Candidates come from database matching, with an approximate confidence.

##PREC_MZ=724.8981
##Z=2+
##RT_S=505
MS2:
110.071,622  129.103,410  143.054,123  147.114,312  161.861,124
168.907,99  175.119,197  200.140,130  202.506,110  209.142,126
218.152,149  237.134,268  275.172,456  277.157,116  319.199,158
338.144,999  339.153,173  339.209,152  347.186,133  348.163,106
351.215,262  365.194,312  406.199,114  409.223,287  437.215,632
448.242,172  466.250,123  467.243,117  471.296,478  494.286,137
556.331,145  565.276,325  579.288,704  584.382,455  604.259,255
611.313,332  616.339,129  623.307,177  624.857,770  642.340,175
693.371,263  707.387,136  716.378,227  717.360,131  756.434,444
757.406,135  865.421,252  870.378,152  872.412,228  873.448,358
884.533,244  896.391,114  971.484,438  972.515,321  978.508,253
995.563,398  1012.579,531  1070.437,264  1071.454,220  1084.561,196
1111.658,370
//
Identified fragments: immonium H at 110.071, y1-18 at 129.103, y1 at 147.114, y2-18 at 200.140, int. HV-28 at 209.142, y2 at 218.152, int. HV at 237.134, y3 at 275.172, b3 at 338.144, int. HVQ at 365.194, a4 at 409.223, b4 at 437.215, y5 at 471.296, y11^2 at 556.331, b5 at 565.276, y6 at 584.382, y12-17^2 at 616.339, y12^2 at 624.857, b6 at 693.371, prec-17^2 at 716.378, y8 at 756.434, b8 at 865.421, y9 at 884.533, b9 at 978.508, y10-17 at 995.563, y10 at 1012.579, y11 at 1111.658
Best candidate: EAHVQKGDIPVGAK
Probability: 98%
Modified residues: none | Elemental formula: C63H105N19O20 | Calculated monoisotopic mass: 1447.7783 Da | Bonds covered: 10 of 13 | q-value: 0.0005 | Measured neutral mass: 1447.782 Da | Stretches of unproven order: E1-A2, G7-D8, P10-V11

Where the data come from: Experimental condition: organism: unclassified Chromatiaceae bacterium; strain: isolate SS13; material: cells. Enzymatic digestion was performed using trypsin. The experiment used Q Exactive HF as its mass spectrometer.